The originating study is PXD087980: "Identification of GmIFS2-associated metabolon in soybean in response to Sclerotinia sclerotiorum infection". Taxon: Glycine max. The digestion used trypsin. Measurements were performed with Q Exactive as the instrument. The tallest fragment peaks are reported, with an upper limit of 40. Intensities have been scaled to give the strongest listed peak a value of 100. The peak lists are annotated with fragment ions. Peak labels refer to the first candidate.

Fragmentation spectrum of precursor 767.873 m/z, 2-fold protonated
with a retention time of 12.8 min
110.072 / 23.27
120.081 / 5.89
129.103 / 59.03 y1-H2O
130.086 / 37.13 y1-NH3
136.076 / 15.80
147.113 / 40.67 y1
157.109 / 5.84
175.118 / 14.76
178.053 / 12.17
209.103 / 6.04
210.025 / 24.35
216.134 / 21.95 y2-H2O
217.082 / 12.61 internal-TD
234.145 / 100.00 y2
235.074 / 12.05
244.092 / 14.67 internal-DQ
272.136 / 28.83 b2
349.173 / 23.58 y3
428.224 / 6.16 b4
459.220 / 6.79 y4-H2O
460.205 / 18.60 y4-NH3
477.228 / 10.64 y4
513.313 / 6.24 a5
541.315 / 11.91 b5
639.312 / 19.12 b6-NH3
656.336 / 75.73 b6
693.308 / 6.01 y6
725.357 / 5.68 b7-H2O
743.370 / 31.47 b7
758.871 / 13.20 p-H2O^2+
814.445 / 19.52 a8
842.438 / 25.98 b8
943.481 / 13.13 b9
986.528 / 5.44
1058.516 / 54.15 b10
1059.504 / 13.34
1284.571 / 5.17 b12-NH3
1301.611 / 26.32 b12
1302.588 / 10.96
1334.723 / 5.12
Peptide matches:
#1 RDGVLDSVTDQDSK - 99%
Calculated monoisotopic mass: 1533.7271 Da; Neutral mass: 1533.731 Da; Stretches of unproven order: R1-D2, G3-V4